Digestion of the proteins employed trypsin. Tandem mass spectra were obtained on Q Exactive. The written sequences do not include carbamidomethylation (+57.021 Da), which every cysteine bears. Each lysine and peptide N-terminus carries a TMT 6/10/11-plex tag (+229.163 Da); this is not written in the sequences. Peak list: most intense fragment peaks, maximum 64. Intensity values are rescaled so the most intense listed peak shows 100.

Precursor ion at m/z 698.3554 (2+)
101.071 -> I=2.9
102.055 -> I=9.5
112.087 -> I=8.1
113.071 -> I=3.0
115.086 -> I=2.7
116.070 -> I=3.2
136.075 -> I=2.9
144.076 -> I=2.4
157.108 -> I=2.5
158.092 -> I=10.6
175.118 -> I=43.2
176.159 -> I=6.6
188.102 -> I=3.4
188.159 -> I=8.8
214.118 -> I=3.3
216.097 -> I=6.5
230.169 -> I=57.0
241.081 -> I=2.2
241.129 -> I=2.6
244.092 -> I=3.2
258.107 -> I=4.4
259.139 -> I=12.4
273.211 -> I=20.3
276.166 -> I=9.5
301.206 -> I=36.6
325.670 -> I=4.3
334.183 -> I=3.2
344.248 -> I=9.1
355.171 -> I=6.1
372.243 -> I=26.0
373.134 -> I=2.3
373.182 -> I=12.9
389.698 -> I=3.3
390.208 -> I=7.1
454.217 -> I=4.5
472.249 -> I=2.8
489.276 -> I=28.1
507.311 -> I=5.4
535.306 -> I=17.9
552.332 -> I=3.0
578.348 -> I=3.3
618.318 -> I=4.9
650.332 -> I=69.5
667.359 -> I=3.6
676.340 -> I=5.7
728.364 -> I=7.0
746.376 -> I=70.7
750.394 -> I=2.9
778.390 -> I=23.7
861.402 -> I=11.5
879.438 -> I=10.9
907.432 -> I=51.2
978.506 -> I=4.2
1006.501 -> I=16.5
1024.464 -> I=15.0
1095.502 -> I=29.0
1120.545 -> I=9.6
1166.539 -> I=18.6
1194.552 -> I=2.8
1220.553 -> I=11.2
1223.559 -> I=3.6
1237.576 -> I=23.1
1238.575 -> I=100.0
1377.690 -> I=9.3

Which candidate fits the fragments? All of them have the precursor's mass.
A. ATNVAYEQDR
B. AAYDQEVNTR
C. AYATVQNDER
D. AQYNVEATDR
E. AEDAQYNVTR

Option B.

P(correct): 99%
Identified fragments: 101.071 = Q immonium; 102.055 = E immonium; 112.087 = R-NH3 immonium; 136.075 = Y immonium; 157.108 = y1-H2O; 158.092 = y1-NH3; 175.118 = y1; 188.102 = int NT-CO; 214.118 = int VN; 216.097 = int NT; 230.169 = cleaved tag; 244.092 = int DQ; 258.107 = int QE; 259.139 = y2-NH3; 273.211 = a1; 276.166 = y2; 301.206 = b1; 344.248 = a2; 372.243 = b2; 373.134 = int DQE; 373.182 = y3-NH3; 390.208 = y3; 472.249 = y4-NH3; 489.276 = y4; 507.311 = a3; 535.306 = b3; 618.318 = y5; 650.332 = b4; 728.364 = y6-H2O; 746.376 = y6; 750.394 = a5; 778.390 = b5; 861.402 = y7; 879.438 = a6; 907.432 = b6; 978.506 = a7; 1006.501 = b7; 1024.464 = y8; 1095.502 = y9; 1120.545 = b8